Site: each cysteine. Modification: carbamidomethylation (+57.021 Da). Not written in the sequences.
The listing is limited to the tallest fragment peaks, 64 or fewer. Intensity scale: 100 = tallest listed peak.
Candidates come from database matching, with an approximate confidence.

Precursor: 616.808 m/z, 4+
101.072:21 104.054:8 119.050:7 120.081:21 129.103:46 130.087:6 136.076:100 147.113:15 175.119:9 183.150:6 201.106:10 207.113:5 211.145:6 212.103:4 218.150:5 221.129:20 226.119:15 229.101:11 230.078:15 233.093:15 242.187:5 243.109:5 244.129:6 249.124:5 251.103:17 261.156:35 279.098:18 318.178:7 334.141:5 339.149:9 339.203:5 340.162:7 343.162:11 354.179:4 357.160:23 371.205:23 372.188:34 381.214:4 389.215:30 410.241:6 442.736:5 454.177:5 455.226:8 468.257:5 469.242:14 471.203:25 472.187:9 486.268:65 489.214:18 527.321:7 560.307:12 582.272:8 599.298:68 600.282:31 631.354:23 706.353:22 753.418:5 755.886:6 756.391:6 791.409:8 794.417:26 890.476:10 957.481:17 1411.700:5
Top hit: YDTFGELKVPNDKYYGAQTVR
ID confidence: high, 90%
Modifications: none | Explained intensity: 36% | Source protein: Fumarate hydratase, mitochondrial (FH, P07954) | Position in protein: 54-74 | Taxon: Homo sapiens | Neutral mass: 2463.203 Da
Explained peaks:
y1+: 175.119
y6+: 631.354
y7+: 794.417
y8+: 957.481
y12+: 1411.700
y12++: 706.353
y13++: 755.886
b2+: 279.098
y4-NH3+: 486.268
a2+: 251.103
int. FGE: 334.141
int. PNDK: 455.226
imm(Q): 101.072
imm(F): 120.081
imm(Y): 136.076
y13++ isotope: 756.391

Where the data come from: The specimen is from Homo sapiens. Acquired with HCD fragmentation.